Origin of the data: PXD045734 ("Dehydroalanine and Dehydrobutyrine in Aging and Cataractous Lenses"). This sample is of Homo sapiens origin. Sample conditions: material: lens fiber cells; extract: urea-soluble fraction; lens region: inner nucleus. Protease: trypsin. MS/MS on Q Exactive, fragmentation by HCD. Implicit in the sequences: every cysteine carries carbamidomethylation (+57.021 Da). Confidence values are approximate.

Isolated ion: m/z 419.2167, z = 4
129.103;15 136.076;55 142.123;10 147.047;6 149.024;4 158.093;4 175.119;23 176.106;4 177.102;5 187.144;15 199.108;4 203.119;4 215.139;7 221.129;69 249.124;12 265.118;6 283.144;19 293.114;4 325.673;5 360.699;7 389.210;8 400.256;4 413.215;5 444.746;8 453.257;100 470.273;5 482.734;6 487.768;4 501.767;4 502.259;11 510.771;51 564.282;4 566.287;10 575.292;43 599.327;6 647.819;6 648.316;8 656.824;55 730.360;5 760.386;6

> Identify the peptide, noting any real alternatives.
ITFYEDKNFQGRR - 99%

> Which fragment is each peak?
{"y1": 175.119, "y6^2": 389.210, "y7^2": 453.257, "y8^2": 510.771, "y9^2": 575.292, "y10^2": 656.824, "y11^2": 730.360, "b2": 215.139, "y1-17": 158.093, "y6-17": 760.386, "y7-17^2": 444.746, "y8-18^2": 501.767, "y8-17^2": 502.259, "y9-18^2": 566.287, "y10-18^2": 647.819, "y10-17^2": 648.316, "a2": 187.144, "internal TF-28": 221.129, "internal TF": 249.124, "internal YE-28": 265.118, "internal YE": 293.114, "Imm-Y": 136.076}